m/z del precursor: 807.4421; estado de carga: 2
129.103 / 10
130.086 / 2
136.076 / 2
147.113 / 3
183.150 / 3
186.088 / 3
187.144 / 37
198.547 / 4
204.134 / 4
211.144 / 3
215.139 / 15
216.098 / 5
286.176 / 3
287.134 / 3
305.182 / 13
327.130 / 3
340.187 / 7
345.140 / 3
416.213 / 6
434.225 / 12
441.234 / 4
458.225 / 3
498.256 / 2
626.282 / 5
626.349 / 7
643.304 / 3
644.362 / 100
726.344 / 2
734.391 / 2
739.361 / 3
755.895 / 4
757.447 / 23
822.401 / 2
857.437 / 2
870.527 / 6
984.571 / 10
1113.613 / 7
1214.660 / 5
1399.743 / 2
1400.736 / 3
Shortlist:
1. TIANTENIIPIETGK, 0.99
Modifications: none | Calculated mass: 1612.8672 Da | Error: +1.5 ppm | Matched intensity: 92% | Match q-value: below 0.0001 | Neutral mass: 1612.870 Da | Order taken from the database: T1-I2, P10-I11
Assigned peaks:
147.113	y1 +K
204.134	y2 +G
305.182	y3 +T
434.225	y4 +E
644.362	y6 +PI
757.447	y7 +I
870.527	y8 +I
984.571	y9 +N
1113.613	y10 +E
1214.660	y11 +T
1399.743	y13 +AN
215.139	b2 +TI
286.176	b3 +A
857.437	b8
129.103	y1-H2O
130.086	y1-NH3
416.213	y4-H2O
626.349	y6-H2O
726.344	b7-H2O
187.144	a2
183.150	internal IP-CO
186.088	internal AN
211.144	internal IP
216.098	internal NT
287.134	internal ANT
327.130	internal NTE-H2O
340.187	internal PIE
345.140	internal NTE
441.234	internal PIET
458.225	internal TENI
498.256	internal PIETG
1400.736	y13 isotope

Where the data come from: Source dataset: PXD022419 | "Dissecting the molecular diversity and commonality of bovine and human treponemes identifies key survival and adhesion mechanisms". Sample conditions: organism: Treponema phagedenis; material: cell pellet. The proteins had been digested by trypsin. Note that the instrument was Q Exactive.